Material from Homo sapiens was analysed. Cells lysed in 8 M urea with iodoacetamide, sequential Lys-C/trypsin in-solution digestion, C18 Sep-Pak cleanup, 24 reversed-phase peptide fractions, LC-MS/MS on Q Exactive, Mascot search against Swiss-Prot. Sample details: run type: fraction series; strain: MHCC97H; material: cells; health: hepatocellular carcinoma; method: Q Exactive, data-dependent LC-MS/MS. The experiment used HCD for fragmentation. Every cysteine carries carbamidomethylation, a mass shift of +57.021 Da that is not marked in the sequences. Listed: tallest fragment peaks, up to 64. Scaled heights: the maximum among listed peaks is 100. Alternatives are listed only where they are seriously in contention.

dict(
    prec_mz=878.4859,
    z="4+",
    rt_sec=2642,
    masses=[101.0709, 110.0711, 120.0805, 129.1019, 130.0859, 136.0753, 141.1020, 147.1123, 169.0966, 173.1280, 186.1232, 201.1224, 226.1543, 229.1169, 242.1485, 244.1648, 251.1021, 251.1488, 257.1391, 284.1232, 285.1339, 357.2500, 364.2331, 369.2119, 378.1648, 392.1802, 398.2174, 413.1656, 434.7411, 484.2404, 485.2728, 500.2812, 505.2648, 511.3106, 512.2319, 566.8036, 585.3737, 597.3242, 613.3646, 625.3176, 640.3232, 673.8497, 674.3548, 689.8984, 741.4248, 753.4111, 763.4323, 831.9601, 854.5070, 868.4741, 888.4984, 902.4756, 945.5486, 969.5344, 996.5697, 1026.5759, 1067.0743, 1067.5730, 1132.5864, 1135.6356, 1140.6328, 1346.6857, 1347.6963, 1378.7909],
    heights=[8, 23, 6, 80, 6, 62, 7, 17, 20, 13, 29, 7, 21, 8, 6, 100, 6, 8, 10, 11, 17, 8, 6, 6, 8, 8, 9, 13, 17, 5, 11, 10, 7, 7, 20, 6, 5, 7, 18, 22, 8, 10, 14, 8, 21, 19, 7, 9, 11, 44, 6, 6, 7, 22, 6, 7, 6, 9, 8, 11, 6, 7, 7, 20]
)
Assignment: [+43.0058]-SLKKLQLDYVDLYLLHFPMALKPGETPLPK
Chance of being right: 90%
Theoretical neutral mass: 3509.9360 Da
Cleavages seen: 10 of 29
Precursor neutral mass: 3509.914 Da
Residues whose order the peaks leave open: S1-V10, D11-L12, Y13-L14, P18-P23, G24-P27
Annotation: y2 = 244.1648 | y1-H2O = 129.1019 | immonium Y = 136.0753 | b14(2+) = 868.4741 | immonium H = 110.0711 | y7 = 741.4248 | y2-H2O = 226.1543 | y13 = 1378.7909 | y1 = 147.1123 | internal-PGE = 284.1232 | internal-LHF = 398.2174 | y15(2+) = 831.9601 | b17(2+) 13C = 1067.5730 | y13(2+) = 689.8984 | internal-DYV = 378.1648 | internal-LDY = 392.1802 | y3 = 357.2500 | immonium Q = 101.0709 | y14(2+) = 763.4323 | y18(2+) = 1026.5759 | internal-DLYL = 505.2648 | b4-NH3(2+) = 242.1485 | y20(2+) = 1140.6328 | immonium F = 120.0805 | b17(2+) = 1067.0743 | y16(2+) = 888.4984 | y1-NH3 = 130.0859 | internal-LLH = 364.2331